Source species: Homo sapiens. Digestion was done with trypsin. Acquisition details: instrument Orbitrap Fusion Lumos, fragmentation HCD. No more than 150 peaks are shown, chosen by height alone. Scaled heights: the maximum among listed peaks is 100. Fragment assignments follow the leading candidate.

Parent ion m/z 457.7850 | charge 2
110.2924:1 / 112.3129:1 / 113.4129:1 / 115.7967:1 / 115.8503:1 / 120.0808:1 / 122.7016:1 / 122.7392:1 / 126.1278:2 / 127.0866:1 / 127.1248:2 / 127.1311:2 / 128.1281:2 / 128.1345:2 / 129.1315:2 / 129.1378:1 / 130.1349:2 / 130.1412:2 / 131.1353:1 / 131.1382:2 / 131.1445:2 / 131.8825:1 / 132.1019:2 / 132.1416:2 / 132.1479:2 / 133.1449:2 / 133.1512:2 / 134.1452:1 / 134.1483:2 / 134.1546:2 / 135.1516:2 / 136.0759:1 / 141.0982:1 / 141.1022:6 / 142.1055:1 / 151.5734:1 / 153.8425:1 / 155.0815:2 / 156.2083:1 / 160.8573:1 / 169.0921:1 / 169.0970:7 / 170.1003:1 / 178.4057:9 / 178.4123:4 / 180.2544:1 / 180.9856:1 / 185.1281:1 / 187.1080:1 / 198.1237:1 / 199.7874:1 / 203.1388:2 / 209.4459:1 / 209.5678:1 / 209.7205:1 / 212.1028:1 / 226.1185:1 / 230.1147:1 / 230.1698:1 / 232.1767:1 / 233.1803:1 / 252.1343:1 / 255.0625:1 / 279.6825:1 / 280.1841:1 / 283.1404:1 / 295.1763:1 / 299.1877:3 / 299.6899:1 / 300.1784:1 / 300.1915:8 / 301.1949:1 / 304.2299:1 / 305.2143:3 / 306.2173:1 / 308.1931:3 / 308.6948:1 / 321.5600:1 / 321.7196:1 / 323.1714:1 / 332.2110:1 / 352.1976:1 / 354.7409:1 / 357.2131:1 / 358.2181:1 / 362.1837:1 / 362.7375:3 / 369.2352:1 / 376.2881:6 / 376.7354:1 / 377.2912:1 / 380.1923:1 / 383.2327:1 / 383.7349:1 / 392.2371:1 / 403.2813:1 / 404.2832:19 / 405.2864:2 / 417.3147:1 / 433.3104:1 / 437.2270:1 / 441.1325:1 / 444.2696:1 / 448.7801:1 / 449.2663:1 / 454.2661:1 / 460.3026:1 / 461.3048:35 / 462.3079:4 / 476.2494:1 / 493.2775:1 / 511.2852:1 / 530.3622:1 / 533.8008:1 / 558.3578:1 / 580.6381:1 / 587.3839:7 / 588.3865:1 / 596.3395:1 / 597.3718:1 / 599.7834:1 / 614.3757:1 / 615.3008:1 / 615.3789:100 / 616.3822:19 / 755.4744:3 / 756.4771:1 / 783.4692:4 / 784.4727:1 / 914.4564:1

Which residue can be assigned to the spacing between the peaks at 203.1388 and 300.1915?
The interval measures 97.0527 and matches proline (P), residue mass 97.0528.

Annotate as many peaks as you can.
203.1388 [y(2)], 300.1915 [y(3)], 357.2131 [y(4)], 454.2661 [y(5)], 511.2852 [y(6)], 404.2832 [b(1)], 461.3048 [b(2)], 558.3578 [b(3)], 615.3789 [b(4)], 783.4692 [b(6)], 185.1281 [y(2)-H2O], 597.3718 [b(4)-H2O], 376.2881 [a(1)], 433.3104 [a(2)], 530.3622 [a(3)], 587.3839 [a(4)], 755.4744 [a(6)], 448.7801 [p-H2O 2+], 127.0866 [GP-CO internal], 141.1022 [PA-CO internal], 155.0815 [GP internal], 169.0970 [PA internal], 212.1028 [GPG internal], 226.1185 [GPA internal], 252.1343 [PGP internal], 323.1714 [PGPA internal], 305.2143 [tag ion], 126.1278 [tag reporter], 127.1248 [tag reporter], 127.1311 [tag reporter], 128.1281 [tag reporter], 128.1345 [tag reporter], 129.1315 [tag reporter], 129.1378 [tag reporter], 130.1349 [tag reporter], 130.1412 [tag reporter], 131.1353 [tag reporter], 131.1382 [tag reporter], 131.1445 [tag reporter], 132.1416 [tag reporter], 132.1479 [tag reporter], 133.1449 [tag reporter], 133.1512 [tag reporter], 134.1452 [tag reporter], 134.1483 [tag reporter], 134.1546 [tag reporter], 135.1516 [tag reporter], 142.1055 [PA-CO internal isotope], 170.1003 [PA internal isotope], 301.1949 [y(3) isotope], 306.2173 [tag ion isotope], 358.2181 [y(4) isotope], 377.2912 [a(1) isotope], 405.2864 [b(1) isotope], 462.3079 [b(2) isotope], 588.3865 [a(4) isotope], 616.3822 [b(4) isotope], 756.4771 [a(6) isotope], 784.4727 [b(6) isotope]

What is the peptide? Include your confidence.
(+304.21)-VGPGPAL, near certain, 99%